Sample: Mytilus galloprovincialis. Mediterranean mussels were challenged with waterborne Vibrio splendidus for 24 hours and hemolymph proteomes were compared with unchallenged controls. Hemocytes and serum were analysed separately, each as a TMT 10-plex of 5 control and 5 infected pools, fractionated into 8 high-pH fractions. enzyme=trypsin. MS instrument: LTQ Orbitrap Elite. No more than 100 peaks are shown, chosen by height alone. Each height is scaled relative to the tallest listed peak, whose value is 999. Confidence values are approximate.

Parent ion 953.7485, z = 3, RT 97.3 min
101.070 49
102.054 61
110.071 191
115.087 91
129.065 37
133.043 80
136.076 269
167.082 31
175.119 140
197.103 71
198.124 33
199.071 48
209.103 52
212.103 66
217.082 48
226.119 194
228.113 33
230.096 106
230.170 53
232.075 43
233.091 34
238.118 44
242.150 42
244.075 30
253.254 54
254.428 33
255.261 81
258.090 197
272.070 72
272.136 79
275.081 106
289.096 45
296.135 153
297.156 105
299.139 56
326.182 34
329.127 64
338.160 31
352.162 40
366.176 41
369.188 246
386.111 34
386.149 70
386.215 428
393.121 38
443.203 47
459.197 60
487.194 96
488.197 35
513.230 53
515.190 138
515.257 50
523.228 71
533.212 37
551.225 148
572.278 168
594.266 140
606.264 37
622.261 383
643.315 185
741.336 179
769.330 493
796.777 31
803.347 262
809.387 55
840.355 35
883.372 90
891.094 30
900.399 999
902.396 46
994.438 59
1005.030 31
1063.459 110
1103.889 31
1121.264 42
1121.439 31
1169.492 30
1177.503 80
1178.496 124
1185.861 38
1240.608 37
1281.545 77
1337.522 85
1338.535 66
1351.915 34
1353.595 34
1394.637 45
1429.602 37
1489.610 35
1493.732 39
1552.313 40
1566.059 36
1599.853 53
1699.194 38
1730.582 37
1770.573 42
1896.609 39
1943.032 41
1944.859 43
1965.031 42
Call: YYSHAFPQASELQC(+57.02)NYPC(+57.02)AGEPNR
Confidence: very strong, 99%
Modifications: carbamidomethylation on C14 and carbamidomethylation on C18; Mass error: +2.1 ppm; Source protein: WSC domain-containing protein (MGAL_10B067460, A0A8B6EF31); Organism: Mytilus galloprovincialis; Order not shown by the fragments: Y1-H4, P7-Q8, A9-E11, Q13-C14, P22-N23
Ions assigned: 900.399 is y8, 769.330 is b6, 386.215 is y3, 622.261 is b5, 136.076 is immonium Y, 803.347 is y7, 369.188 is y3-NH3, 258.090 is int PC(+57.02), 226.119 is int PQ, 110.071 is immonium H, 643.315 is y6, 741.336 is a6, 572.278 is y5, 296.135 is int SHA, 551.225 is b4, 175.119 is y1, 594.266 is a5, 515.190 is int PC(+57.02)AGE, 1063.459 is y9, 230.096 is int PC(+57.02)-CO, 275.081 is int C(+57.02)N, 297.156 is int PQA, 883.372 is y8-NH3, 1177.503 is y10, 133.043 is immonium C(cam), 272.136 is y2-NH3, 1281.545 is b11, 523.228 is y9-H2O^2, 386.149 is int PC(+57.02)AG, 212.103 is int PN, 329.127 is int PC(+57.02)A, 102.054 is immonium E, 459.197 is int YSHA, 994.438 is b8, 299.139 is a2, 513.230 is int PQASE, 209.103 is int HA, 515.257 is y4, 101.070 is immonium Q, 217.082 is int SE, 199.071 is int SE-H2O, 443.203 is int SHAF, 289.096 is int QC(+57.02), 1394.637 is b12, 232.075 is int C(+57.02)A, 242.150 is int LQ, 533.212 is b4-H2O, 129.065 is int AG, 198.124 is int PQ-CO